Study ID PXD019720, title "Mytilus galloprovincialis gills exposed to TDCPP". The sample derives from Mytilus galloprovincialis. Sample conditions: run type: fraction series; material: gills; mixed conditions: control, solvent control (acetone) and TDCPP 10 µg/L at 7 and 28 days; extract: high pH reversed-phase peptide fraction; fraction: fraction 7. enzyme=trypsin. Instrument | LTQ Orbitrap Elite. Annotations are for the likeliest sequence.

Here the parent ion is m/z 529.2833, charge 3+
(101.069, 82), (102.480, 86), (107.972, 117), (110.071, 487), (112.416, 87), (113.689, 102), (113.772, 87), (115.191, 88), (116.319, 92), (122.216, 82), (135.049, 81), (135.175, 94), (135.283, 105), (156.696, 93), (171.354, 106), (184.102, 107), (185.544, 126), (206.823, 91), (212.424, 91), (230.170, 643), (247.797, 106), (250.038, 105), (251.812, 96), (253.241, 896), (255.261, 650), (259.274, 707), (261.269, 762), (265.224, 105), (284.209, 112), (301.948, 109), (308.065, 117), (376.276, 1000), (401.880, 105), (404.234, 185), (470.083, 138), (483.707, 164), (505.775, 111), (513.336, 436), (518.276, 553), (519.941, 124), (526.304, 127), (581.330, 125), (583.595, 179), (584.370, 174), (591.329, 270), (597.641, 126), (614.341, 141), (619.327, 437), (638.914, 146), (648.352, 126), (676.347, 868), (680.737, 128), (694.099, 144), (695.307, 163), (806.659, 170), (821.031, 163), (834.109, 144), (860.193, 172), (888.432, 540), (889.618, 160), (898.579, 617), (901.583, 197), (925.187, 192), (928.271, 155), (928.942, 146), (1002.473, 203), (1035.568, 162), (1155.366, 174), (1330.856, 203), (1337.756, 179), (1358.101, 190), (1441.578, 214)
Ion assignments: y1 +K(tmt) at 376.276, y2 +H at 513.336, y3 +A at 584.370, b2 +(tmt)-SS at 404.234, b3 +N at 518.276, b4 +T at 619.327, b5 +G at 676.347, b7 +PD at 888.432, b8 +N at 1002.473, a4 at 591.329, a5 at 648.352, H immonium at 110.071, cleaved tag at 230.170
Top candidate: (tmt)-SSNTGPDNAHK(tmt)
Confidence: firm
Modifications: a TMT 6/10/11-plex tag on the N-terminus and a TMT 6/10/11-plex tag on K11
Precursor mass error: +1.2 ppm
Backbone bonds with an ion: 8 of 10
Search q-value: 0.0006
Protein's organism: Mytilus galloprovincialis
Neutral mass: 1584.828 Da